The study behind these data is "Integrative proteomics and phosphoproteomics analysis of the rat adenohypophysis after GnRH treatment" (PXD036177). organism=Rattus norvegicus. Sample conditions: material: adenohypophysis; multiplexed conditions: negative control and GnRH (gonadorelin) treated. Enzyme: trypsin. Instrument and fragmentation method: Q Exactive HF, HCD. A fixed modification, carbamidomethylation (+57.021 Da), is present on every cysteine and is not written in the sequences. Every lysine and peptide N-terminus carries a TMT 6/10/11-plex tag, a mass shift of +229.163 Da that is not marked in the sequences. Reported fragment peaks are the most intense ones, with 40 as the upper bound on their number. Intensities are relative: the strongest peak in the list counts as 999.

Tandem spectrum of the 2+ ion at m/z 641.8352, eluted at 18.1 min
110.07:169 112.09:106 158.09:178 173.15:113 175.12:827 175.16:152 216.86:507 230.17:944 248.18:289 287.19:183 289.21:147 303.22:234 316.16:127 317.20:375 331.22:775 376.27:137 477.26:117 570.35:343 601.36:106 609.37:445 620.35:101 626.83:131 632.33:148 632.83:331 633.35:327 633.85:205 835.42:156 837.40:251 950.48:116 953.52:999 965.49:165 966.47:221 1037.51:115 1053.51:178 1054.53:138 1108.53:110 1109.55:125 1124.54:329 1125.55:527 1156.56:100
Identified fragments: 175.12: y1+ +R; 835.42: y9+; 966.47: y10+ +M; 317.20: b1+ +S; 837.40: b7+; 950.48: b8+ +L; 1037.51: b9+ +S; 158.09: y1-NH3+; 316.16: y3-NH3+; 289.21: a1+; 632.83: precursor-H2O++; 112.09: immonium R-NH3; 230.17: cleaved tag
Sequence: SMSASSGLSAR - firm, 99%
Modified residues: only the fixed ones
Molecular formula: C48[13C]4H92N15[15N]O19S
Calculated mass: 1281.6550 Da
Error: +0.7 ppm
Share of listed intensity explained: 35%
Cleavages seen: 6 of 10
Source protein: Serine/threonine-protein kinase MRCK alpha (Cdc42bpa, O54874)
Protein's organism: Rattus norvegicus